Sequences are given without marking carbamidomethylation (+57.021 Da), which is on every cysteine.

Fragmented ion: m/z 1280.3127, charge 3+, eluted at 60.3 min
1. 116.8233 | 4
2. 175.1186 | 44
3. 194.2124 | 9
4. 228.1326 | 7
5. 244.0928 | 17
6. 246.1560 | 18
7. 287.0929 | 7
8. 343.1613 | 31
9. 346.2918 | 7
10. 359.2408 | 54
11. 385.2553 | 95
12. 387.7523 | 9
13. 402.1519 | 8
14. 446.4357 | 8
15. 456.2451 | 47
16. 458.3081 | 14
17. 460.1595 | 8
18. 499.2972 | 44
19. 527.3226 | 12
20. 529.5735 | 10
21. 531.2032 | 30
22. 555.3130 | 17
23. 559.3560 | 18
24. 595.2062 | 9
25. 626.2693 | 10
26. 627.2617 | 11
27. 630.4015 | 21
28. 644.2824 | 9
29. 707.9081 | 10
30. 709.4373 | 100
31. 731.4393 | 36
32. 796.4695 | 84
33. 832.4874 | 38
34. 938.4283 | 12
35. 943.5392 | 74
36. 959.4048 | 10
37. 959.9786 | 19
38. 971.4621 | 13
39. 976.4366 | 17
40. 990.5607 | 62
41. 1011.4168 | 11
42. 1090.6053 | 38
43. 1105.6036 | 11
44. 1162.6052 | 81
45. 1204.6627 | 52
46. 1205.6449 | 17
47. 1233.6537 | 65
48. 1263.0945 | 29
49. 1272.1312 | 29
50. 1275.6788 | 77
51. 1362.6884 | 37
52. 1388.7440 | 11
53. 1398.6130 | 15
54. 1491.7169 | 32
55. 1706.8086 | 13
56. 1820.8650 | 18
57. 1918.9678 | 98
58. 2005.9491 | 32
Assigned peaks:
m/z 175.12: y1
m/z 385.26: y3
m/z 499.30: y4
m/z 709.44: y6
m/z 796.47: y7
m/z 943.54: y8
m/z 1090.61: y9
m/z 1204.66: y10
m/z 1275.68: y11
m/z 1918.97: y17
m/z 959.98: y17++
m/z 228.13: int(LN)
m/z 244.09: int(EN)
m/z 343.16: int(NDI)
Top candidate: SGFHGGHFVHMRGLPFRATENDIANFFSPLNPIR
Estimated probability: 90%
Formula: C175H256N52O45S
Theoretical neutral mass: 3837.9063 Da
Mass error: +2.6 ppm
Matched intensity: 45%
Bonds covered: 10 of 33
From protein: Heterogeneous nuclear ribonucleoprotein H3 (HNRNPH3, P31942)
Residues: 189-222
Observed mass: 3837.916 Da

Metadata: The origin of the sample is Homo sapiens. Fragmentation was carried out by HCD.